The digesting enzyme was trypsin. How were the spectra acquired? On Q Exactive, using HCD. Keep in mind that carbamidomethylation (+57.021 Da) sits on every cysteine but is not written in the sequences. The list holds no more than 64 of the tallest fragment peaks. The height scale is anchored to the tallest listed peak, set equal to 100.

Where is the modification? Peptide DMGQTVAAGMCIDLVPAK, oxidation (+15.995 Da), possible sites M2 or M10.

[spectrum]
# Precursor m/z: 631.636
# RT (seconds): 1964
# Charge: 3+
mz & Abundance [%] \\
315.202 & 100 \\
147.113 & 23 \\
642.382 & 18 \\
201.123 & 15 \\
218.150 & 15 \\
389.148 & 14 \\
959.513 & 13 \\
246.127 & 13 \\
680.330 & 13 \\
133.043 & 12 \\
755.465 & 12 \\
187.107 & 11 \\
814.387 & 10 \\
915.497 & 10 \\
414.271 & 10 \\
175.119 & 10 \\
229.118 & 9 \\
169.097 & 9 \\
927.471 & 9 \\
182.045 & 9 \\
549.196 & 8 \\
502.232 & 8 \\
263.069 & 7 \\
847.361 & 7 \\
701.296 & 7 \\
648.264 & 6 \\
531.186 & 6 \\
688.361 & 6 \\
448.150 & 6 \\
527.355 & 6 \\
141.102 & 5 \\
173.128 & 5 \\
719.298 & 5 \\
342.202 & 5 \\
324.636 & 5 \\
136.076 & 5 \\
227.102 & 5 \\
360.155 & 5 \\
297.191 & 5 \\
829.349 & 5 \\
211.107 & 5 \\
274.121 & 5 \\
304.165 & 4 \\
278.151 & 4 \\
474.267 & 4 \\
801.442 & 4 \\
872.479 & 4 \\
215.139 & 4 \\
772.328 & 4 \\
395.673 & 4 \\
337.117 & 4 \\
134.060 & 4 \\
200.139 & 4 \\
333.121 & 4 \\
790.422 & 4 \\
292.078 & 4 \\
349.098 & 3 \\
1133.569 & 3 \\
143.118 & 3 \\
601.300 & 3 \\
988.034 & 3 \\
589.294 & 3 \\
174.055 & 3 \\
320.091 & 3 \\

Supporting ion data: b2 at 263.069, b5 at 549.196 and b9 at 847.361. Fit: M2, not M10. The site is M2, and the peptide is written DM(+15.99)GQTVAAGMCIDLVPAK.

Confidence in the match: very high
Peak annotations:
133.043,C(cam) immonium
141.102,int(PA-CO)
147.113,y1
169.097,int(PA)
200.139,y2-H2O
201.123,y2-NH3
218.150,y2
229.118,int(ID)
246.127,int(CI-CO)
263.069,b2
274.121,int(CI)
292.078,int(MC)
297.191,y3-H2O
315.202,y3
320.091,b3
333.121,int(M(+15.99)GQ)
342.202,int(IDL)
349.098,int(GMC)
389.148,int(CID)
414.271,y4
448.150,b4
502.232,int(CIDL)
527.355,y5
531.186,b5-H2O
549.196,b5
642.382,y6
648.264,b6
701.296,b7-H2O
719.298,b7
755.465,y7
772.328,b8-H2O
829.349,b9-H2O
847.361,b9
915.497,y8